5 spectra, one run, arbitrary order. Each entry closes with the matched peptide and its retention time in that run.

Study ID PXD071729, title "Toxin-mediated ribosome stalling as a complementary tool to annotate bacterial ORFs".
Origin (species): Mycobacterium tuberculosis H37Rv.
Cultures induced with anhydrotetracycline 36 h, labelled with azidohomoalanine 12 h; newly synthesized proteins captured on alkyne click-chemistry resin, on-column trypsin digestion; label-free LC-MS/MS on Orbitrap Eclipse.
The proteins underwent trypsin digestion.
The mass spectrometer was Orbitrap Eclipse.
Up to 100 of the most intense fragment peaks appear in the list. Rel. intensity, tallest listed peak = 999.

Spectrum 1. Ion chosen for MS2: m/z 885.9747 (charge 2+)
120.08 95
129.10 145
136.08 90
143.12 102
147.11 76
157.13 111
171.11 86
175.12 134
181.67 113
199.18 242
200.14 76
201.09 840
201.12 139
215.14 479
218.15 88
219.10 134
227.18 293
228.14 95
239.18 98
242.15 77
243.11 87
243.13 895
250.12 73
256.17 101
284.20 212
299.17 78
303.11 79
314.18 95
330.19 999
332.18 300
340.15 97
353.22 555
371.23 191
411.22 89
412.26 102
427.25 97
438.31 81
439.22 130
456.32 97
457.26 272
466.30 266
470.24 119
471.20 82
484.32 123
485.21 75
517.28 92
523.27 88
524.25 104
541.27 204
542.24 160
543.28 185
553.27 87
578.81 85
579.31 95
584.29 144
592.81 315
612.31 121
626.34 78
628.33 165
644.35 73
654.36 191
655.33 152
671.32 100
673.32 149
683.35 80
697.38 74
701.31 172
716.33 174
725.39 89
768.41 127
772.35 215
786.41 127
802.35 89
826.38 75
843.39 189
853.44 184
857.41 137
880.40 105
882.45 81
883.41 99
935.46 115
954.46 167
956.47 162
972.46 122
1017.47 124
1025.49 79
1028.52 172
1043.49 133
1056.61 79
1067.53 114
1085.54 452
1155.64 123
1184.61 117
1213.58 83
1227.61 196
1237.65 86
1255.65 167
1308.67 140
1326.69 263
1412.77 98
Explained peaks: 219.10 y2, 332.18 y3, 171.11 b2, 284.20 b3, 371.23 b4, 484.32 b5, 644.35 b6, 786.41 b8, 1028.52 b11, 1085.54 b12, 1184.61 b13, 1255.65 b14, 1326.69 b15, 201.09 y2-H2O, 314.18 y3-H2O, 427.25 y4-H2O, 353.22 b4-H2O, 466.30 b5-H2O, 626.34 b6-H2O, 697.38 b7-H2O, 768.41 b8-H2O, 882.45 b10-H2O, 1067.53 b12-H2O, 1237.65 b14-H2O, 1308.67 b15-H2O, 143.12 a2, 456.32 a5, 228.14 GVA internal, 242.15 VAA internal, 243.11 GGQ internal, 256.17 AAI internal, 299.17 GVAA internal, 303.11 C(cam)AA internal
Candidates: {"GLISIC(cam)AAGGQGVAAILEA": 0.99}
Eluted at 119.6 min

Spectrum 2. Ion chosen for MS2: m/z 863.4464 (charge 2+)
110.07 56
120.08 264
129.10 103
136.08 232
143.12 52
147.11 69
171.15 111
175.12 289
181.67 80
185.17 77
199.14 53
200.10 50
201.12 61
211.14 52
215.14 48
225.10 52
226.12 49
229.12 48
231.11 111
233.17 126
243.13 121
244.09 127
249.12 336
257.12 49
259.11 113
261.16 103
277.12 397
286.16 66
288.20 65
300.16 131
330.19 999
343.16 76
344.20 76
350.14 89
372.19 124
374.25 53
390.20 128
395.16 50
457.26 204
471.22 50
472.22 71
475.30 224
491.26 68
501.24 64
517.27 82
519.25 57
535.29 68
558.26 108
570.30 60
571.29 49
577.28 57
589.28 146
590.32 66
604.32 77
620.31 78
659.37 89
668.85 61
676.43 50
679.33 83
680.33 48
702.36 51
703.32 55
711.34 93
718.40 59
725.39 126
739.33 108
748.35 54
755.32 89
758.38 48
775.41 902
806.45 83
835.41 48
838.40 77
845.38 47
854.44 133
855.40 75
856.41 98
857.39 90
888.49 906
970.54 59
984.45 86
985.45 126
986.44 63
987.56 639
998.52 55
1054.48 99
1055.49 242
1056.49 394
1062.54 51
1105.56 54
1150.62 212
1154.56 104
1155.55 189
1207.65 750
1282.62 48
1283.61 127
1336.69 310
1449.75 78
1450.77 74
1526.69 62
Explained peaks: 175.12 y1, 374.25 y3, 475.30 y4, 590.32 y5, 775.41 y7, 888.49 y8, 987.56 y9, 1150.62 y10, 1207.65 y11, 604.32 y11++, 1336.69 y12, 668.85 y12++, 725.39 y13++, 277.12 b2, 390.20 b3, 519.25 b4, 739.33 b6, 838.40 b7, 758.38 y7-NH3, 970.54 y9-NH3, 259.11 b2-H2O, 372.19 b3-H2O, 501.24 b4-H2O, 558.26 b5-H2O, 249.12 a2, 711.34 a6, 854.44 precursor-H2O++, 215.14 LE-CO internal, 233.17 FL-CO internal, 243.13 LE internal, 244.09 QD internal, 261.16 FL internal, 300.16 LEG internal, 350.14 EGY internal, 120.08 imm F, 136.08 imm Y
Candidates: {"EFLEGYVIGQDTAKR": 0.99}
Eluted at 120.2 min

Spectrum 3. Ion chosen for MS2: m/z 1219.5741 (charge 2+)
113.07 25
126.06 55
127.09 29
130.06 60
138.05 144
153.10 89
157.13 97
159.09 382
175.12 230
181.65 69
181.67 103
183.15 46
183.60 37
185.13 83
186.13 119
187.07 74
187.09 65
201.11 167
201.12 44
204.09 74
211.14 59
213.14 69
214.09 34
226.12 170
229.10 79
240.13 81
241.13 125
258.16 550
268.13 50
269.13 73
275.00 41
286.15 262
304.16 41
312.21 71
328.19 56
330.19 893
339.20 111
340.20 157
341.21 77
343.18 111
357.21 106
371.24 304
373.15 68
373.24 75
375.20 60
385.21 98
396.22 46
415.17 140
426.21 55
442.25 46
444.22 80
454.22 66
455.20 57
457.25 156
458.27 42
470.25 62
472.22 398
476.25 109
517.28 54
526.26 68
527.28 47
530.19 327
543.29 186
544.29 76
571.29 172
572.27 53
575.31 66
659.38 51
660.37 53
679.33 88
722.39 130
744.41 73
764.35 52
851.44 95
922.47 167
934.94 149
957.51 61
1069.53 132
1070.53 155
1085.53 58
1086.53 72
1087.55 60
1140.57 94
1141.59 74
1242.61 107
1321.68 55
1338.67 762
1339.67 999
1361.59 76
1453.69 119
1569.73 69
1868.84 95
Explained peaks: 175.12 y1, 304.16 y2, 375.20 y3, 476.25 y4, 575.31 y5, 722.39 y6, 851.44 y7, 922.47 y8, 1069.53 y9, 1140.57 y10, 1338.67 y12, 1453.69 y13, 286.15 b2, 472.22 b4, 571.29 b5, 1569.73 b15-H2O, 258.16 a2, 444.22 a4, 543.29 a5, 385.21 VEGV internal, 415.17 PMAD internal, 530.19 PMADD internal, 159.09 imm W, 1070.53 y9 M+1, 1339.67 y12 M+1
Candidates: {"WVEGVPMADDPTAFAEFVTAER": 0.98}
Eluted at 128.8 min

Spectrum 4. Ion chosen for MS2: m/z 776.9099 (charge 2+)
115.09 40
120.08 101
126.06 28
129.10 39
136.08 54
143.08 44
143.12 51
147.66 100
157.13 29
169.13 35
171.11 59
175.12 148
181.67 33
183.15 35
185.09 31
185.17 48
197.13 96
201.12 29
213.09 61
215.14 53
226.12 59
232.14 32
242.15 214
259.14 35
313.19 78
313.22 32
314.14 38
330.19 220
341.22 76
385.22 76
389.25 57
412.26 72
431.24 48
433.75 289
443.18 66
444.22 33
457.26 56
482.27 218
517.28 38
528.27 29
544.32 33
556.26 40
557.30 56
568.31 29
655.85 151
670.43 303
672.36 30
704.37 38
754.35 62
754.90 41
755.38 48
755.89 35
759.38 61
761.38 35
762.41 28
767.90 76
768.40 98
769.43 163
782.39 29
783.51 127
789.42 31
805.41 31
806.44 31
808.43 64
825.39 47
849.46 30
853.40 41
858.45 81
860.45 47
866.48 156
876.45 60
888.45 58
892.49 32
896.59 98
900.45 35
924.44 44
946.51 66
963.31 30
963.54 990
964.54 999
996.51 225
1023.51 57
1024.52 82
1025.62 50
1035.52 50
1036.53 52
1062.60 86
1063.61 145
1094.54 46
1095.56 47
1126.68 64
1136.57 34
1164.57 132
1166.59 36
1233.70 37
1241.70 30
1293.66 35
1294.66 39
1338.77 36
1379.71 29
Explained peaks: 175.12 y1, 389.25 y3, 996.51 y8, 655.85 y11++, 557.30 b5, 888.45 b8, 1164.57 b10, 259.14 y2-NH3, 1293.66 y11-NH3, 215.14 a2, 1136.57 a10, 767.90 precursor-H2O++, 768.40 precursor-NH3++, 120.08 imm F, 136.08 imm Y, 1294.66 y11-NH3 M+1
Candidates: {"LESARPYAFEITR": 0.99}
Likely interfering peptide: AAVVAYETAFAAVVPPPQIAANR [z=3] - 143.08 b2, 242.15 b3, 341.22 b4, 412.26 b5, 431.24 y4, 544.32 y5, 769.43 y7, 805.41 b8, 866.48 y8, 876.45 b9, 963.54 y9, 1023.51 b10, 1062.60 y10
Eluted at 118.9 min

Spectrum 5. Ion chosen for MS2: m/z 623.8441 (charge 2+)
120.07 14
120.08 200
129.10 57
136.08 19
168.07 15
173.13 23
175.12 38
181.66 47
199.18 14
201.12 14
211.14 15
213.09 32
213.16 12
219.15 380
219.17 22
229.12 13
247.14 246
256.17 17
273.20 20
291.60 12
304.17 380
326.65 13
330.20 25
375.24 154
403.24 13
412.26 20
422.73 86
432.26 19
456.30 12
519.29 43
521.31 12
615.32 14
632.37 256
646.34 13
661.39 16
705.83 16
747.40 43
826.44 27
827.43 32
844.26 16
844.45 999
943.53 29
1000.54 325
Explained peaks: 175.12 y1, 432.26 y4, 519.29 y5, 632.37 y6, 747.40 y7, 844.45 y8, 422.73 y8++, 943.53 y9, 1000.54 y10, 247.14 b2, 304.17 b3, 403.24 b4, 826.44 y8-H2O, 827.43 y8-NH3, 219.15 a2, 375.24 a4, 173.13 LS-CO internal, 201.12 LS internal, 213.09 PD internal, 229.12 DL internal, 256.17 VGV internal, 120.08 imm F
Candidates: {"FVGVPDLSSLGR": 0.99}
Eluted at 111.3 min